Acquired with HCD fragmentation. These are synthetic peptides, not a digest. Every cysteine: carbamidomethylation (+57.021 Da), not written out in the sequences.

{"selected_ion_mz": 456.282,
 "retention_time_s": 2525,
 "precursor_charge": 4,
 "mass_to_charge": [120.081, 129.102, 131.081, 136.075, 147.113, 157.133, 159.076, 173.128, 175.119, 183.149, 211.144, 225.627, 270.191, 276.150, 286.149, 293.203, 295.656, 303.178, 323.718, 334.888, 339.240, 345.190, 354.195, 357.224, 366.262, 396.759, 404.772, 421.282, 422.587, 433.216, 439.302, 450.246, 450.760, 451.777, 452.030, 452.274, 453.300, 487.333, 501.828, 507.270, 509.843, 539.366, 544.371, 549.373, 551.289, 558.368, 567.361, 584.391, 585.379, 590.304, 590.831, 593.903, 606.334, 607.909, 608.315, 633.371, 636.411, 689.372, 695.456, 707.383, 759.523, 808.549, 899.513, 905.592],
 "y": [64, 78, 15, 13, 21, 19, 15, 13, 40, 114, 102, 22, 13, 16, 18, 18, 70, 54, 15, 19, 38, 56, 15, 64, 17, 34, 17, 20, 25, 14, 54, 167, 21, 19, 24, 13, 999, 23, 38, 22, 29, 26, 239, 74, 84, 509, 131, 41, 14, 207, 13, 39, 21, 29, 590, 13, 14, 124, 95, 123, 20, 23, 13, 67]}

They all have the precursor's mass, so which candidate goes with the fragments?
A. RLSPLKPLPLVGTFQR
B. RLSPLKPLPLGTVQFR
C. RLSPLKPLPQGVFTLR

The answer is RLSPLKPLPLVGTFQR, option A.

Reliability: 99%
What each peak is: y1 (175.119), y2 (303.178), y3 (450.246), y3++ (225.627), y4 (551.289), y4++ (276.150), y5 (608.315), y6 (707.383), y6++ (354.195), b2 (270.191), b3 (357.224), b5 (567.361), b6 (695.456), b7++ (396.759), b8 (905.592), b8++ (453.300), b9++ (501.828), b9+++ (334.888), b10++ (558.368), b11++ (607.909), b12++ (636.411), y2-NH3 (286.149), y3-NH3 (433.216), y5-H2O (590.304), y5-H2O++ (295.656), y6-H2O (689.372), y6-H2O++ (345.190), y8-H2O (899.513), a5 (539.366), parent-H2O++++ (451.777), parent-NH3++++ (452.030), int GT-CO (131.081), int GT (159.076), int PL-CO (183.149), int PL (211.144), int PLK (339.240), int PLPL (421.282), int PLKPL (549.373), F immonium (120.081)